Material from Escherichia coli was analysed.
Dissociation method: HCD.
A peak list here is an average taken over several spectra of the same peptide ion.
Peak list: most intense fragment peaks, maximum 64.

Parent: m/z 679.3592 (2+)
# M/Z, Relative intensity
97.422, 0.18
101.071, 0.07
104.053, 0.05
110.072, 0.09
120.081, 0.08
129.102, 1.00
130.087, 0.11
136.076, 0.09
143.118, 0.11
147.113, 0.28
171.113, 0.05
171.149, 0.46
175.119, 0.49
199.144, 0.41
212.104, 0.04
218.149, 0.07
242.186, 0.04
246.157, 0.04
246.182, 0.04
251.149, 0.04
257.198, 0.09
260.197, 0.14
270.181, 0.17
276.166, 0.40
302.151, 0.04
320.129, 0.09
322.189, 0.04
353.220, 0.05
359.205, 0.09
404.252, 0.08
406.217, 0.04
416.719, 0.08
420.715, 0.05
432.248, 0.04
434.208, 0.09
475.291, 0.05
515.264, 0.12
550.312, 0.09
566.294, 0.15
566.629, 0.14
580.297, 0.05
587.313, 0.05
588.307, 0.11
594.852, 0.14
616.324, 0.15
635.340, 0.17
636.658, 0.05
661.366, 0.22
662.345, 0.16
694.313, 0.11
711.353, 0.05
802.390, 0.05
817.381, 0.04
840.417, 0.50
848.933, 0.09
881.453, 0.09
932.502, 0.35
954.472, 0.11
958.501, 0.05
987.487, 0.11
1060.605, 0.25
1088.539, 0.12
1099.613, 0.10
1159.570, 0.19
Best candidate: VVATFPEDSHKK
P(correct): 90%
Elemental formula: C61H96N16O19
Share of listed intensity explained: 43%
Bond coverage: 5 of 11
From protein: Molybdate-binding protein ModA (modA, P37329)
Protein's organism: Escherichia coli
Order not fixed by the main ion series: P6-K11
Peak annotations: immonium H = 110.072 | immonium F = 120.081 | y1-H2O = 129.102 | y1-NH3 = 130.087 | y1 = 147.113 | a2 = 171.149 | b2 = 199.144 | a3 = 242.186 | y2-H2O = 257.198 | b3 = 270.181 | b4-H2O = 353.220 | y7++ = 420.715 | y10++ = 580.297 | PEDSHK internal = 694.313 | y7 = 840.417 | y8 = 987.487 | y9 = 1088.539 | y10 = 1159.570